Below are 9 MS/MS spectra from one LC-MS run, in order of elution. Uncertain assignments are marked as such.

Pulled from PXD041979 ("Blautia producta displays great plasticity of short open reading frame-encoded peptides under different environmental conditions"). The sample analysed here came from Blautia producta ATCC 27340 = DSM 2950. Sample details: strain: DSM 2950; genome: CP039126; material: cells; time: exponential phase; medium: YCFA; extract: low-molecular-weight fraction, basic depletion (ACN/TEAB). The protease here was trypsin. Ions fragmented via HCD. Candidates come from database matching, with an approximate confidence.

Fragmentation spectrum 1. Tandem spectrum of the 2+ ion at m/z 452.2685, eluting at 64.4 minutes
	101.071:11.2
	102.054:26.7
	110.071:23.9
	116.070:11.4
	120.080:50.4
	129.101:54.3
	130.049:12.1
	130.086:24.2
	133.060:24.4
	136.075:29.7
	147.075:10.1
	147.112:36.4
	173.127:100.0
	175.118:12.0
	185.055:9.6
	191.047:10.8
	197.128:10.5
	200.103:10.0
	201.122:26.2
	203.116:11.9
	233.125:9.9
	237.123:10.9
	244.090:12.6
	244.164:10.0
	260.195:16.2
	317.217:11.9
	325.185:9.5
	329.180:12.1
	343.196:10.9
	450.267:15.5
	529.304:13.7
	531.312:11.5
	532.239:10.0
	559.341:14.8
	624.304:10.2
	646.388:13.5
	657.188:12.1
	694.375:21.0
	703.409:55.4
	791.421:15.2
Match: SLGPVFGVK - 98%
Calculated mass: 902.5226 Da
Precursor mass error: -0.1 ppm
Share of listed intensity explained: 48%
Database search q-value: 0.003
Protein: Formate--tetrahydrofolate ligase (fhs, A0ABX6JAV9)
Taxon: Blautia producta
Annotation:
	101.071:11.2 (?)
	102.054:26.7 (?)
	110.071:23.9 (?)
	116.070:11.4 (?)
	120.080:50.4 (imm. F)
	129.101:54.3 (y1-18)
	130.049:12.1 (?)
	130.086:24.2 (y1-17)
	133.060:24.4 (?)
	136.075:29.7 (?)
	147.075:10.1 (?)
	147.112:36.4 (y1)
	173.127:100.0 (a2)
	175.118:12.0 (?)
	185.055:9.6 (?)
	191.047:10.8 (?)
	197.128:10.5 (internal PV)
	200.103:10.0 (?)
	201.122:26.2 (b2)
	203.116:11.9 (?)
	233.125:9.9 (?)
	237.123:10.9 (?)
	244.090:12.6 (?)
	244.164:10.0 (?)
	260.195:16.2 (?)
	317.217:11.9 (?)
	325.185:9.5 (?)
	329.180:12.1 (?)
	343.196:10.9 (?)
	450.267:15.5 (y4)
	529.304:13.7 (?)
	531.312:11.5 (?)
	532.239:10.0 (?)
	559.341:14.8 (?)
	624.304:10.2 (?)
	646.388:13.5 (y6)
	657.188:12.1 (?)
	694.375:21.0 (?)
	703.409:55.4 (y7)
	791.421:15.2 (?)

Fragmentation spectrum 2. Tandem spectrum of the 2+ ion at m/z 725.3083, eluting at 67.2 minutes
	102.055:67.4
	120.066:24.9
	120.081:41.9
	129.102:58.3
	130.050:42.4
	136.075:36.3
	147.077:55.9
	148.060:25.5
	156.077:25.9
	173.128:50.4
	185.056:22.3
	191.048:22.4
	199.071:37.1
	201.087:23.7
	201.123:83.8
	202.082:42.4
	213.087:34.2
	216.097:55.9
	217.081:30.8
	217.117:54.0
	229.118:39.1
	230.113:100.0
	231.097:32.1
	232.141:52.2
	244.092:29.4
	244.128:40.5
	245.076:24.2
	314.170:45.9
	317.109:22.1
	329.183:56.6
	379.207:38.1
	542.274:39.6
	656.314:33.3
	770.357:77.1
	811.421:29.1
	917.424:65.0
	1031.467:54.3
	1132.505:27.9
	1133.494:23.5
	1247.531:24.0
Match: SNDTNFNNYFGR isolated at M+1 - 90%
Calculated mass: 1447.6117 Da
Share of listed intensity explained: 34%
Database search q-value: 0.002
Protein: BMP family ABC transporter substrate-binding protein (GXM18_20795, A0ABX6JFV7)
Taxon: Blautia producta
Annotation:
	102.055:67.4 (?)
	120.066:24.9 (?)
	120.081:41.9 (imm. F)
	129.102:58.3 (?)
	130.050:42.4 (?)
	136.075:36.3 (imm. Y)
	147.077:55.9 (?)
	148.060:25.5 (?)
	156.077:25.9 (?)
	173.128:50.4 (?)
	185.056:22.3 (b2-17)
	191.048:22.4 (?)
	199.071:37.1 (?)
	201.087:23.7 (?)
	201.123:83.8 (?)
	202.082:42.4 (b2)
	213.087:34.2 (?)
	216.097:55.9 (?)
	217.081:30.8 (?)
	217.117:54.0 (?)
	229.118:39.1 (?)
	230.113:100.0 (?)
	231.097:32.1 (?)
	232.141:52.2 (y2)
	244.092:29.4 (?)
	244.128:40.5 (?)
	245.076:24.2 (?)
	314.170:45.9 (?)
	317.109:22.1 (b3)
	329.183:56.6 (?)
	379.207:38.1 (y3)
	542.274:39.6 (y4)
	656.314:33.3 (y5)
	770.357:77.1 (y6)
	811.421:29.1 (?)
	917.424:65.0 (y7)
	1031.467:54.3 (y8)
	1132.505:27.9 (y9)
	1133.494:23.5 (?)
	1247.531:24.0 (y10)

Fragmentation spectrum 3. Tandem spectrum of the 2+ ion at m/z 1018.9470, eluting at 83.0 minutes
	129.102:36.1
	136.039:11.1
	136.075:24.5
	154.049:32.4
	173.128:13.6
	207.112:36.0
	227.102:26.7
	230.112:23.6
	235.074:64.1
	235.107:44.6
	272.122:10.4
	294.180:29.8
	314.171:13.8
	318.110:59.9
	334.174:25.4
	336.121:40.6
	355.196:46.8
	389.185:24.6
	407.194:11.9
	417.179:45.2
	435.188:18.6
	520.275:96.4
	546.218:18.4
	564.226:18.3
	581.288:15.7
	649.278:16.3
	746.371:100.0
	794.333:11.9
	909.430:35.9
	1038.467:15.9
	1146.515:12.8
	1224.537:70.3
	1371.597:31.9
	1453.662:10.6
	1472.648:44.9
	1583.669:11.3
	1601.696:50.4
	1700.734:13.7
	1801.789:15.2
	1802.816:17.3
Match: SM[Oxidation]TVETFGEEYPEPEKF isolated at M+1 - 99%
Calculated mass: 2034.8768 Da
Share of listed intensity explained: 72%
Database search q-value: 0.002
Protein: Peptidyl-prolyl cis-trans isomerase (GXM18_24480, A0ABX6JHR6)
Taxon: Blautia producta
Annotation:
	129.102:36.1 (?)
	136.039:11.1 (?)
	136.075:24.5 (imm. Y)
	154.049:32.4 (?)
	173.128:13.6 (?)
	207.112:36.0 (?)
	227.102:26.7 (internal PE)
	230.112:23.6 (?)
	235.074:64.1 (b2)
	235.107:44.6 (?)
	272.122:10.4 (b3-64)
	294.180:29.8 (y2)
	314.171:13.8 (?)
	318.110:59.9 (b3-18)
	334.174:25.4 (?)
	336.121:40.6 (b3)
	355.196:46.8 (internal PEK)
	389.185:24.6 (?)
	407.194:11.9 (a4)
	417.179:45.2 (b4-18)
	435.188:18.6 (b4)
	520.275:96.4 (y4)
	546.218:18.4 (b5-18)
	564.226:18.3 (b5)
	581.288:15.7 (internal PEPEK)
	649.278:16.3 (?)
	746.371:100.0 (y6)
	794.333:11.9 (b7-18)
	909.430:35.9 (y7)
	1038.467:15.9 (y8)
	1146.515:12.8 (?)
	1224.537:70.3 (y10)
	1371.597:31.9 (y11)
	1453.662:10.6 (?)
	1472.648:44.9 (y12)
	1583.669:11.3 (y13-18)
	1601.696:50.4 (y13)
	1700.734:13.7 (?)
	1801.789:15.2 (?)
	1802.816:17.3 (?)

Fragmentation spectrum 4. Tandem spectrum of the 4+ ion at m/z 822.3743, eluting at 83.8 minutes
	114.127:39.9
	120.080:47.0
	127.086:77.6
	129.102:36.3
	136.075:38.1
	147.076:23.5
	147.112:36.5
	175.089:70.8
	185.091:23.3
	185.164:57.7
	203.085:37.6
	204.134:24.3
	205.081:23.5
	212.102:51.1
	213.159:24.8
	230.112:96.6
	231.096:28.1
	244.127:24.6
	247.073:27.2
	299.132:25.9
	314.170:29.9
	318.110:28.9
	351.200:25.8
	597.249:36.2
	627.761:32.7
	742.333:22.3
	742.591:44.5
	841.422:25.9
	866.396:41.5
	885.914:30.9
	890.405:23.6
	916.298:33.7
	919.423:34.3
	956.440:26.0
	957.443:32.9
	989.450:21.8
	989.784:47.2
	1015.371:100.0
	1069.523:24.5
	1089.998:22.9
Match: AMDPNSAGSQFFIM[Oxidation]HENSPHLDGQYAAFGK isolated at M+3 - 80%
Annotation:
	114.127:39.9 (?)
	120.080:47.0 (imm. F)
	127.086:77.6 (?)
	129.102:36.3 (y1-18)
	136.075:38.1 (imm. Y)
	147.076:23.5 (?)
	147.112:36.5 (y1)
	175.089:70.8 (a2)
	185.091:23.3 (?)
	185.164:57.7 (?)
	203.085:37.6 (b2)
	204.134:24.3 (y2)
	205.081:23.5 (?)
	212.102:51.1 (?)
	213.159:24.8 (?)
	230.112:96.6 (?)
	231.096:28.1 (?)
	244.127:24.6 (?)
	247.073:27.2 (?)
	299.132:25.9 (internal PNS)
	314.170:29.9 (?)
	318.110:28.9 (b3)
	351.200:25.8 (y3)
	597.249:36.2 (?)
	627.761:32.7 (?)
	742.333:22.3 (?)
	742.591:44.5 (?)
	841.422:25.9 (y8)
	866.396:41.5 (y23^3+)
	885.914:30.9 (y16^2+)
	890.405:23.6 (?)
	916.298:33.7 (?)
	919.423:34.3 (?)
	956.440:26.0 (y9)
	957.443:32.9 (y9 isotope)
	989.450:21.8 (y27^3+)
	989.784:47.2 (y27^3+ isotope)
	1015.371:100.0 (?)
	1069.523:24.5 (y10)
	1089.998:22.9 (?)

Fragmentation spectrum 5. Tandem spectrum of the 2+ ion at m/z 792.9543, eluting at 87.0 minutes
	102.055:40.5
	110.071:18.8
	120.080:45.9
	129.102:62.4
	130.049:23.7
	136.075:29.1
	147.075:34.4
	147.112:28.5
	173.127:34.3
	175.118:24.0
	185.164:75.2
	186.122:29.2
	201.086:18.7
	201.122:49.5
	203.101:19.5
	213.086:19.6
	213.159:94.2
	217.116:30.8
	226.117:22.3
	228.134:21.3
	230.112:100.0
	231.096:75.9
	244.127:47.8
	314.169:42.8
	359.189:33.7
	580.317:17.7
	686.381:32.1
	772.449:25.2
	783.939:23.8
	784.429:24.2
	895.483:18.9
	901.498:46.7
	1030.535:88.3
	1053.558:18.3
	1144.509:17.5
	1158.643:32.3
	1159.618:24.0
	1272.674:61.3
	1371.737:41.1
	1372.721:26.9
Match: IVVNKEELEELLR isolated at M+1 - 99%
Calculated mass: 1582.8930 Da
Share of listed intensity explained: 38%
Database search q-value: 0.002
Protein: ATPase (GXM18_01960, A0ABX6J2R2)
Taxon: Blautia producta
Annotation:
	102.055:40.5 (imm. E)
	110.071:18.8 (?)
	120.080:45.9 (?)
	129.102:62.4 (?)
	130.049:23.7 (?)
	136.075:29.1 (?)
	147.075:34.4 (?)
	147.112:28.5 (?)
	173.127:34.3 (?)
	175.118:24.0 (y1)
	185.164:75.2 (a2)
	186.122:29.2 (?)
	201.086:18.7 (?)
	201.122:49.5 (?)
	203.101:19.5 (?)
	213.086:19.6 (?)
	213.159:94.2 (b2)
	217.116:30.8 (?)
	226.117:22.3 (?)
	228.134:21.3 (?)
	230.112:100.0 (?)
	231.096:75.9 (?)
	244.127:47.8 (?)
	314.169:42.8 (?)
	359.189:33.7 (?)
	580.317:17.7 (?)
	686.381:32.1 (y11^2+)
	772.449:25.2 (y6)
	783.939:23.8 (precursor-17^2+)
	784.429:24.2 (?)
	895.483:18.9 (?)
	901.498:46.7 (y7)
	1030.535:88.3 (y8)
	1053.558:18.3 (?)
	1144.509:17.5 (?)
	1158.643:32.3 (y9)
	1159.618:24.0 (?)
	1272.674:61.3 (y10)
	1371.737:41.1 (y11)
	1372.721:26.9 (?)

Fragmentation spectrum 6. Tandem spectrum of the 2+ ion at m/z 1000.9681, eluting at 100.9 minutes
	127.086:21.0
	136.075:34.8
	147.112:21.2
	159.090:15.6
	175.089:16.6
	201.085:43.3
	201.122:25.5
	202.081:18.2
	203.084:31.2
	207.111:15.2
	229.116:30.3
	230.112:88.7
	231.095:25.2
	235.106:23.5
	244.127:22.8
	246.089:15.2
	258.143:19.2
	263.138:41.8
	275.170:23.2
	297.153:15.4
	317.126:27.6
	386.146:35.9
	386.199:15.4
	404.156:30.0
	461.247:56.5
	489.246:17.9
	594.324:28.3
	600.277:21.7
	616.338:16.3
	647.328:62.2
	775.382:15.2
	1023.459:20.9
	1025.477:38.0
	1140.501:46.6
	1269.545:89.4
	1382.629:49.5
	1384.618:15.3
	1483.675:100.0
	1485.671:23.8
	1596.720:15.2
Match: AMNSLTIEDSYQWWQK isolated at M+1 - 99%
Calculated mass: 1998.9146 Da
Share of listed intensity explained: 62%
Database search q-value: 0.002
Protein: ABC transporter substrate-binding protein (GXM18_23320, A0ABX6JDH6)
Taxon: Blautia producta
Annotation:
	127.086:21.0 (?)
	136.075:34.8 (imm. Y)
	147.112:21.2 (y1)
	159.090:15.6 (imm. W)
	175.089:16.6 (a2)
	201.085:43.3 (?)
	201.122:25.5 (internal SL)
	202.081:18.2 (internal NS)
	203.084:31.2 (b2)
	207.111:15.2 (?)
	229.116:30.3 (?)
	230.112:88.7 (?)
	231.095:25.2 (?)
	235.106:23.5 (?)
	244.127:22.8 (?)
	246.089:15.2 (internal MN)
	258.143:19.2 (y2-17)
	263.138:41.8 (?)
	275.170:23.2 (y2)
	297.153:15.4 (?)
	317.126:27.6 (b3)
	386.146:35.9 (b4-18)
	386.199:15.4 (?)
	404.156:30.0 (b4)
	461.247:56.5 (y3)
	489.246:17.9 (?)
	594.324:28.3 (?)
	600.277:21.7 (b6-18)
	616.338:16.3 (?)
	647.328:62.2 (y4)
	775.382:15.2 (y5)
	1023.459:20.9 (?)
	1025.477:38.0 (y7)
	1140.501:46.6 (y8)
	1269.545:89.4 (y9)
	1382.629:49.5 (y10)
	1384.618:15.3 (?)
	1483.675:100.0 (y11)
	1485.671:23.8 (?)
	1596.720:15.2 (?)

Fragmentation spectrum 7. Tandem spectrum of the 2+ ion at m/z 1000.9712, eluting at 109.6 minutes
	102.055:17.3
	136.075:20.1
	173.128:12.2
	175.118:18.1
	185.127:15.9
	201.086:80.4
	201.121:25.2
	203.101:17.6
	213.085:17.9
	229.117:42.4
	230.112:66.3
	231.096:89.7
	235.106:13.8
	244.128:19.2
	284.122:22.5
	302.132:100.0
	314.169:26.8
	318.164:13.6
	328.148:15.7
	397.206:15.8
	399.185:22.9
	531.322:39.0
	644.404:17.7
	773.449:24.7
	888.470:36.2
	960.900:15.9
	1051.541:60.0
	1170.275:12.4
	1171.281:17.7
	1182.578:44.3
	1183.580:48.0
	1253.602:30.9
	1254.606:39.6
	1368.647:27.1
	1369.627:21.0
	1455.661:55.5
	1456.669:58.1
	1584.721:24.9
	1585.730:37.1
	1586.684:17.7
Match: TEALESDAMYDEIGSVLR isolated at M+2 - 99%
Calculated mass: 1997.9252 Da
Share of listed intensity explained: 77%
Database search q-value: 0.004
Protein: Uncharacterized protein (GXM18_15900, A0ABX6J9Z9)
Taxon: Blautia producta
Annotation:
	102.055:17.3 (imm. E)
	136.075:20.1 (imm. Y)
	173.128:12.2 (?)
	175.118:18.1 (y1)
	185.127:15.9 (internal AL)
	201.086:80.4 (internal EA)
	201.121:25.2 (?)
	203.101:17.6 (a2)
	213.085:17.9 (b2-18)
	229.117:42.4 (?)
	230.112:66.3 (?)
	231.096:89.7 (b2)
	235.106:13.8 (?)
	244.128:19.2 (internal GSV)
	284.122:22.5 (b3-18)
	302.132:100.0 (b3)
	314.169:26.8 (internal EAL)
	318.164:13.6 (?)
	328.148:15.7 (?)
	397.206:15.8 (b4-18)
	399.185:22.9 (?)
	531.322:39.0 (y5)
	644.404:17.7 (y6)
	773.449:24.7 (y7)
	888.470:36.2 (y8)
	960.900:15.9 (?)
	1051.541:60.0 (y9)
	1170.275:12.4 (?)
	1171.281:17.7 (?)
	1182.578:44.3 (y10)
	1183.580:48.0 (y10 isotope)
	1253.602:30.9 (y11)
	1254.606:39.6 (y11 isotope)
	1368.647:27.1 (y12)
	1369.627:21.0 (?)
	1455.661:55.5 (y13)
	1456.669:58.1 (y13 isotope)
	1584.721:24.9 (y14)
	1585.730:37.1 (y14 isotope)
	1586.684:17.7 (?)

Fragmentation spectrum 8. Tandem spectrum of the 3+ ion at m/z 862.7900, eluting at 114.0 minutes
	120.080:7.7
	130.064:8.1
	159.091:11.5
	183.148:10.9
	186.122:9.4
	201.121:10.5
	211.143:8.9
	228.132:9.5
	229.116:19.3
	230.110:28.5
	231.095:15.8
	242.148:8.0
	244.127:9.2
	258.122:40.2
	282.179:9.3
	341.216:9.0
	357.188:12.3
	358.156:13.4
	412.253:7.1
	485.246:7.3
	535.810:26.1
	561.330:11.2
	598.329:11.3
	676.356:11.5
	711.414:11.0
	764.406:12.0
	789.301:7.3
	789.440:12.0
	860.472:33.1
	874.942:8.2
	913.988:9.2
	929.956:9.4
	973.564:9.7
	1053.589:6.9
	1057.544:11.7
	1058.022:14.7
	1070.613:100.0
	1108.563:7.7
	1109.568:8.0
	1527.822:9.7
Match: WAVQLIQSN[Deamidated]FDNVPLALDTANKK - 40% / WAVQLIQSNFDN[Deamidated]VPLALDTANKK - 25% / WAVQLIQ[Deamidated]SNFDNVPLALDTANKK - 25%
Positional isomers that this scan does not fully resolve.
Protein: Dihydropteroate synthase (GXM18_01145, A0ABX6J5X4)
Taxon: Blautia producta
Annotation (best match):
	120.080:7.7 (imm. F)
	130.064:8.1 (?)
	159.091:11.5 (imm. W)
	183.148:10.9 (internal PL-28)
	186.122:9.4 (?)
	201.121:10.5 (internal LD-28)
	211.143:8.9 (internal PL)
	228.132:9.5 (internal VQ)
	229.116:19.3 (internal LD)
	230.110:28.5 (?)
	231.095:15.8 (?)
	242.148:8.0 (internal QL)
	244.127:9.2 (?)
	258.122:40.2 (b2)
	282.179:9.3 (internal PLA)
	341.216:9.0 (internal VQL)
	357.188:12.3 (b3)
	358.156:13.4 (?)
	412.253:7.1 (internal AVQL)
	485.246:7.3 (b4)
	535.810:26.1 (y10^2+)
	561.330:11.2 (y5)
	598.329:11.3 (b5)
	676.356:11.5 (y6)
	711.414:11.0 (b6)
	764.406:12.0 (y14-18^2+)
	789.301:7.3 (?)
	789.440:12.0 (y7)
	860.472:33.1 (y8)
	874.942:8.2 (?)
	913.988:9.2 (?)
	929.956:9.4 (y17-17^2+)
	973.564:9.7 (y9)
	1053.589:6.9 (y10-17)
	1057.544:11.7 (?)
	1058.022:14.7 (?)
	1070.613:100.0 (y10)
	1108.563:7.7 (?)
	1109.568:8.0 (?)
	1527.822:9.7 (?)

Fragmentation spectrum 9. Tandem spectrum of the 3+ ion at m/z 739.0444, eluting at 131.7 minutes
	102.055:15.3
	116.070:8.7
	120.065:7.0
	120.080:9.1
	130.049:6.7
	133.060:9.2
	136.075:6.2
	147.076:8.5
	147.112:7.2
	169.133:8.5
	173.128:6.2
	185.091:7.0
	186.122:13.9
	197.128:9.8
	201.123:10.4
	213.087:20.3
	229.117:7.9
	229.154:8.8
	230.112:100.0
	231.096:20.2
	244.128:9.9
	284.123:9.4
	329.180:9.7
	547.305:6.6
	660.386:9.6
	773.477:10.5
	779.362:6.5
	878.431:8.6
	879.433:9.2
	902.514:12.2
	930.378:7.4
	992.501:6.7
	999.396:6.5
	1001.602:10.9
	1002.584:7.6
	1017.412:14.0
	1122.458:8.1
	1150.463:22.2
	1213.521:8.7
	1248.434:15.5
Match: DPPSFEEQSPVVEILETGIK isolated at M+1 - 90%
Calculated mass: 2213.1103 Da
Share of listed intensity explained: 31%
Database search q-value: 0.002
Protein: ATP synthase subunit beta (atpD, A0ABX6J4I0)
Taxon: Blautia producta
Annotation:
	102.055:15.3 (imm. E)
	116.070:8.7 (?)
	120.065:7.0 (?)
	120.080:9.1 (imm. F)
	130.049:6.7 (?)
	133.060:9.2 (?)
	136.075:6.2 (?)
	147.076:8.5 (?)
	147.112:7.2 (y1)
	169.133:8.5 (?)
	173.128:6.2 (?)
	185.091:7.0 (a2)
	186.122:13.9 (?)
	197.128:9.8 (?)
	201.123:10.4 (y4-17^2+)
	213.087:20.3 (b2)
	229.117:7.9 (?)
	229.154:8.8 (?)
	230.112:100.0 (?)
	231.096:20.2 (?)
	244.128:9.9 (?)
	284.123:9.4 (?)
	329.180:9.7 (?)
	547.305:6.6 (y5)
	660.386:9.6 (y6)
	773.477:10.5 (y7)
	779.362:6.5 (?)
	878.431:8.6 (?)
	879.433:9.2 (?)
	902.514:12.2 (y8)
	930.378:7.4 (b8)
	992.501:6.7 (y18-18^2+)
	999.396:6.5 (b9-18)
	1001.602:10.9 (?)
	1002.584:7.6 (?)
	1017.412:14.0 (b9)
	1122.458:8.1 (?)
	1150.463:22.2 (?)
	1213.521:8.7 (b11)
	1248.434:15.5 (?)